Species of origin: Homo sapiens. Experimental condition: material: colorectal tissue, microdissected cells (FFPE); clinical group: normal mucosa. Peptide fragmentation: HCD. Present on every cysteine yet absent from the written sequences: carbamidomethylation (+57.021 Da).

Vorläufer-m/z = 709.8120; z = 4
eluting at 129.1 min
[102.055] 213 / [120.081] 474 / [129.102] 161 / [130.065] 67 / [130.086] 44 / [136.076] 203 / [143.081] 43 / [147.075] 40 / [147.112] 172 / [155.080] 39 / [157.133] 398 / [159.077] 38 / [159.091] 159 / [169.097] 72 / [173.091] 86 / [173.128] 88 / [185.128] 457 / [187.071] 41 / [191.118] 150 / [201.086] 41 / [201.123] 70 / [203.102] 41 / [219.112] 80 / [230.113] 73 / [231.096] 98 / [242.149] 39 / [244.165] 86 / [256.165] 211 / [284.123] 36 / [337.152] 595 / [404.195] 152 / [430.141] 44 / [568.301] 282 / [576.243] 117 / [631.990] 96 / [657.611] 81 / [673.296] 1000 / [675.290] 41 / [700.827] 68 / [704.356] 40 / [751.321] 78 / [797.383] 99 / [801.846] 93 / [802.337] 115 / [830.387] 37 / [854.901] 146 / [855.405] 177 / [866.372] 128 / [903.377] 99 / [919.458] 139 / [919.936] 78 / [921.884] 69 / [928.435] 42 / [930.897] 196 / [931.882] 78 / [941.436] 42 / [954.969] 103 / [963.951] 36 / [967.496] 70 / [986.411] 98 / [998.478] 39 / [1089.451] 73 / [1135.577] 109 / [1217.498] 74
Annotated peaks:
| m/z | ion |
|---|---|
| 147.112 | y1 +K |
| 244.165 | y2 +P |
| 404.195 | y3 +C |
| 576.243 | y5 +GD |
| 673.296 | y6 +P |
| 337.152 | y6 2+ |
| 802.337 | y7 +E |
| 903.377 | y8 +T |
| 751.321 | y14 2+ |
| 801.846 | y15 2+ +T |
| 866.372 | y16 2+ +E |
| 930.897 | y17 2+ +E |
| 1217.498 | y22 2+ |
| 185.128 | b2 +AL |
| 256.165 | b3 +A |
| 129.102 | y1-H2O |
| 130.086 | y1-NH3 |
| 921.884 | y17-H2O 2+ |
| 986.411 | y18-NH3 2+ |
| 830.387 | b8-H2O |
| 157.133 | a2 |
| 155.080 | int PG |
| 173.091 | int AT |
| 191.118 | int AF-CO |
| 203.102 | int ET-CO |
| 219.112 | int AF |
| 230.113 | int GAT |
| 231.096 | int ET |
| 284.123 | int EPG |
| 102.055 | Imm-E |
| 120.081 | Imm-F |
| 159.091 | Imm-W |
Proposed sequence: ALAFGN[+0.9840]SWQEETRPGCGATEPGDCPK (prob. 0.80); alternatively ALAFGNSWQ[+0.9840]EETRPGCGATEPGDCPK (prob. 0.15)
These differ only in where the modification sits.
Neutral mass: 2835.219 Da